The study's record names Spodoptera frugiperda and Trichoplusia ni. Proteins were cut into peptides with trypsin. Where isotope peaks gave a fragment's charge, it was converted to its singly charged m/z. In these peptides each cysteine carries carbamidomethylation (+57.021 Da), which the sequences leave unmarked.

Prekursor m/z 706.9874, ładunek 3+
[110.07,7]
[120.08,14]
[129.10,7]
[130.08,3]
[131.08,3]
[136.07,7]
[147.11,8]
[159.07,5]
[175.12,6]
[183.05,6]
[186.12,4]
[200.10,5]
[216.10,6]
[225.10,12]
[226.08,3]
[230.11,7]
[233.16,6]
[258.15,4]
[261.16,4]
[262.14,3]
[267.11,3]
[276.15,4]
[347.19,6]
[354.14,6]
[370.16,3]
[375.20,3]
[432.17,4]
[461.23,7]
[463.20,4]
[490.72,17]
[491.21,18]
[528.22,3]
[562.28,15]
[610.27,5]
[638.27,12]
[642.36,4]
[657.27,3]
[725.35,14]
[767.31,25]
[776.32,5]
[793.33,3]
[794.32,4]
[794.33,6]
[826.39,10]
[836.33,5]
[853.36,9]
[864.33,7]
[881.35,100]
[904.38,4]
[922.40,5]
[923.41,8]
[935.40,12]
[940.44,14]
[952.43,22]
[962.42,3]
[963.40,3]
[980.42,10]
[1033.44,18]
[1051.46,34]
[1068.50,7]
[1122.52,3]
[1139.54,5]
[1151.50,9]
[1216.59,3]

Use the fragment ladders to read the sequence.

The neutral mass of the precursor (m/z 706.9874, 3+) is 2117.940 Da.

y series | from C-terminus | start H2O + H+ (19.018):
y1 147.11: +128.09 = K
y2 276.15: +129.04 = E
y3 347.19: +71.04 = A
y4 461.23: +114.04 = N
y5 562.28: +101.05 = T
y6 725.35: +163.07 = Y
y7 826.39: +101.04 = T
y8 940.44: +114.05 = N
y9 1068.50: +128.06 = Q
y10 1139.54: +71.04 = A
Last y ion to MH+: 979.41 = a gap of unknown composition

b ladder from the N-terminus, baseline proton = 1.007:
b2 225.10: +224.09 = a gap that may be H + S (this step gives no order)
b3 354.14: +129.04 = E
b5 638.27: +284.13 = a gap that may be F + H (this step gives no order)
b6 767.31: +129.04 = E
b7 881.35: +114.04 = N
b8 980.42: +99.07 = V
b9 1051.46: +71.04 = A

Together the steps give [gap 224.09]E[gap 284.13]ENVAQNTYTNAEK, with each open stretch written as its mass.

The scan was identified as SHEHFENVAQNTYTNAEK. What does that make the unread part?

The gap of 224.09 is SH, calculated 224.091.
The gap of 284.13 is HF, calculated 284.127.
Whole peptide: calculated 2117.940 Da, measured 2117.940.

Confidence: almost certain
Ions assigned:
| m/z | ion |
|---|---|
| 881.35 | b7 |
| 1051.46 | b9 |
| 767.31 | b6 |
| 952.43 | a8 |
| 1033.44 | b9-H2O |
| 490.72 | b8++ |
| 562.28 | y5 |
| 940.44 | y8 |
| 120.08 | F immonium |
| 725.35 | y6 |
| 225.10 | b2 |
| 638.27 | b5 |
| 826.39 | y7 |
| 980.42 | b8 |
| 853.36 | a7 |
| 147.11 | y1 |
| 923.41 | y8-NH3 |
| 129.10 | y1-H2O |
| 461.23 | y4 |
| 136.07 | Y immonium |
| 110.07 | H immonium |
| 864.33 | b7-NH3 |
| 1068.50 | y9 |
| 347.19 | y3 |
| 354.14 | b3 |
| 216.10 | int(NT) |
| 922.40 | b16++ |
| 1139.54 | y10 |
| 200.10 | int(AQ) |
| 610.27 | a5 |
| 258.15 | y2-H2O |
| 276.15 | y2 |
| 432.17 | b7-H2O++ |
| 130.08 | y1-NH3 |
| 267.11 | int(HE) |
| 963.40 | b8-NH3 |
| 528.22 | int(HFEN) |